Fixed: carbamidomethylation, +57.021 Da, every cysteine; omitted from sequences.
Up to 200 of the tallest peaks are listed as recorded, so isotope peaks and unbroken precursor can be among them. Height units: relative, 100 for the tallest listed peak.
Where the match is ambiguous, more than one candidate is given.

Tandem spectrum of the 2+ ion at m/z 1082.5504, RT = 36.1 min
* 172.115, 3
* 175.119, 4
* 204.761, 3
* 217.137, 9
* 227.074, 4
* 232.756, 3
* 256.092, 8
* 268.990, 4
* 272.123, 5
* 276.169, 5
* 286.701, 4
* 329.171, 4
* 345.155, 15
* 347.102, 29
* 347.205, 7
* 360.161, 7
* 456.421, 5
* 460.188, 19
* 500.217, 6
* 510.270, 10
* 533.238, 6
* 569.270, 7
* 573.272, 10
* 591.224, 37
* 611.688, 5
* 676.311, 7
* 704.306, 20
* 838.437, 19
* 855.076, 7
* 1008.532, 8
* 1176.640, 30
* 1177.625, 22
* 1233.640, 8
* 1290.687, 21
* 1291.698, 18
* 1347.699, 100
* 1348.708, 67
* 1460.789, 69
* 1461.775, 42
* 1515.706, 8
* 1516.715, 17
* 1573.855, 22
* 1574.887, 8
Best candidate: MIDCAIIGGGPAGLSAGLYATR
ID confidence: 0.99
PTMs: only the fixed ones; Monoisotopic mass: 2163.0816 Da; Share of listed intensity explained: 83%; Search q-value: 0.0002; Source protein: Thioredoxin reductase (trxB, P56431); Taxon: Helicobacter pylori; Precursor neutral mass: 2163.086 Da
Annotation: 175.119 is y1; 217.137 is a2; 276.169 is y2; 345.155 is int. CAI; 347.102 is int. DCA; 347.205 is y3; 360.161 is b3; 460.188 is int. IDCA; 510.270 is y4; 591.224 is b5; 676.311 is a6; 704.306 is b6; 838.437 is y8; 1008.532 is y10; 1176.640 is y12; 1177.625 is y12 iso1; 1233.640 is y13; 1290.687 is y14; 1291.698 is y14 iso1; 1347.699 is y15; 1348.708 is y15 iso1; 1460.789 is y16; 1461.775 is y16 iso1; 1573.855 is y17

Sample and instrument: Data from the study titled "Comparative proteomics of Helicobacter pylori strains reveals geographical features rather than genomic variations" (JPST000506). Conditions of this sample: organism: Helicobacter pylori. Proteins were cut into peptides with trypsin.